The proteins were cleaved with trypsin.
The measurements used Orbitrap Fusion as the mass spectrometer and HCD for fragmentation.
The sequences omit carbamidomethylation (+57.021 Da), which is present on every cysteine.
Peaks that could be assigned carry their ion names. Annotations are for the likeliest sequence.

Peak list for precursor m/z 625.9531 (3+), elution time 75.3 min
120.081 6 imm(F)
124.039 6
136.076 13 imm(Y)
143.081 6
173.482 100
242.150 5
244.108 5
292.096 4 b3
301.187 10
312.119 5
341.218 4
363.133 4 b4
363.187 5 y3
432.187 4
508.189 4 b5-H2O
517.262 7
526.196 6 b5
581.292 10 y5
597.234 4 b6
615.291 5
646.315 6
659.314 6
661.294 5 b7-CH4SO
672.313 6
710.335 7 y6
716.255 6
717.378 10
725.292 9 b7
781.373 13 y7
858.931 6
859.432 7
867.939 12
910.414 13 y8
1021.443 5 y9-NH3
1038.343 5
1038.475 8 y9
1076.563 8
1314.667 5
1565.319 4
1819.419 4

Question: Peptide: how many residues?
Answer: Length: 17 residues.

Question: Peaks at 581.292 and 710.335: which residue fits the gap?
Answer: The spacing of 129.043 matches glutamate (E), whose residue mass is 129.043.

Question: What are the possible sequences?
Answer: GM(+15.99)SAYAQLQEAEFASEK (secure)
Probable co-eluting peptide: AAGYTVHTPYVSLDTPGK, 3+, precursor 626.32. Ions: b2 143.081, y3 301.187, y5 517.262, y7 717.378, y10 1076.563, y12 1314.667